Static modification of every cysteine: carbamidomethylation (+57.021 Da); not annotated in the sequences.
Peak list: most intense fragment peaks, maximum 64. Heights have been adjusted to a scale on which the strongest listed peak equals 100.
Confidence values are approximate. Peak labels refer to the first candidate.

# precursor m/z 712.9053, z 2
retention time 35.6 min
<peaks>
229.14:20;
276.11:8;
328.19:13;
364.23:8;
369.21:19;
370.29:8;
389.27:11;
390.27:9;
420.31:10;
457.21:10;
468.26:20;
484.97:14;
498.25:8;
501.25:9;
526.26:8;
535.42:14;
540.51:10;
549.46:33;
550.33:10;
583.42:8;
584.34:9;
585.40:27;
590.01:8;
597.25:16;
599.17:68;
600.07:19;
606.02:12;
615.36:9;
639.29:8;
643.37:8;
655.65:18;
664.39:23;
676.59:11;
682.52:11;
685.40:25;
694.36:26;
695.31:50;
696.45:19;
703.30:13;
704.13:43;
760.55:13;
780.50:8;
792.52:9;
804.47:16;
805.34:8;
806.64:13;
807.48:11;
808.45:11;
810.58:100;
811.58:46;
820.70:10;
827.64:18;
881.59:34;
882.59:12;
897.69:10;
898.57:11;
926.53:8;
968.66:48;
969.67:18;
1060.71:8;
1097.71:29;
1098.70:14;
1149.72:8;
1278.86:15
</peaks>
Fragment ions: 276.11 [y2]; 389.27 [y3]; 585.40 [y5]; 810.58 [y7]; 881.59 [y8]; 968.66 [y9]; 484.97 [y9^2+]; 1097.71 [y10]; 549.46 [y10^2+]; 599.17 [y11^2+]; 655.65 [y12^2+]; 229.14 [b2]; 328.19 [b3]; 457.21 [b4]; 615.36 [b6]; 1149.72 [b11]; 1278.86 [b12]; 792.52 [y7-H2O]; 526.26 [b5-H2O]; 597.25 [b6-H2O]; 694.36 [b7-H2O]; 704.13 [precursor-H2O^2+]; 811.58 [y7 isotope]; 882.59 [y8 isotope]; 969.67 [y9 isotope]; 1098.70 [y10 isotope]
Peptide matches:
1. DLVESAPKPVLEK - 0.99
Modified residues: none | Calculated mass: 1423.7922 Da | Error: +2.7 ppm | Share of listed intensity explained: 57% | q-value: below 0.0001 | Neutral mass: 1423.796 Da

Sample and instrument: Sampled organism(s): Cutibacterium granulosum DSM 20700. Proteins were subjected to digestion with trypsin. The fragmentation method was CID, and the measurements were made on Orbitrap Fusion Lumos. Fragment m/z values are accurate only to about 0.5.